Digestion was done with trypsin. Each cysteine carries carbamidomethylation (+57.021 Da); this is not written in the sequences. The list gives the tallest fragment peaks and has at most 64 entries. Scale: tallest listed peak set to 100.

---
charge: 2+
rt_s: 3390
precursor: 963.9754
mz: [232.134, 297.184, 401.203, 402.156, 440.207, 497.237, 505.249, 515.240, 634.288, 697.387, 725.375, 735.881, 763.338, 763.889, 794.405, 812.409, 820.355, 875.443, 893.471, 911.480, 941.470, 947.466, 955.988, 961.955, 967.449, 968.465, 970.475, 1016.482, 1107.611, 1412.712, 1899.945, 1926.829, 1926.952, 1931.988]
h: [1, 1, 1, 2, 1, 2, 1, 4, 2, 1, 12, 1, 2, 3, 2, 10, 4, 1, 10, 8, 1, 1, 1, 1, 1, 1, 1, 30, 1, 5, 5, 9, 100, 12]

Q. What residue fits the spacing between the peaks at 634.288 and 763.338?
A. The interval measures 129.050 and matches glutamate (E), residue mass 129.043.

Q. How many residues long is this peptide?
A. It contains 19 residues.

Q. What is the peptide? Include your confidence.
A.
1. ALDTGGPISVPVGEECLGR | 99%

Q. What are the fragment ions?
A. 401.203 = b4 | 440.207 = b5-H2O | 497.237 = b6-H2O | 505.249 = y4 | 515.240 = b6 | 634.288 = y5 | 697.387 = a8 | 725.375 = b8 | 763.338 = y6 | 763.889 = y15²⁺ | 794.405 = b9-H2O | 812.409 = b9 | 820.355 = y7 | 893.471 = b10-H2O | 911.480 = b10 | 1016.482 = y9 | 1107.611 = b12 | 1412.712 = y13 | 1926.952 = precursor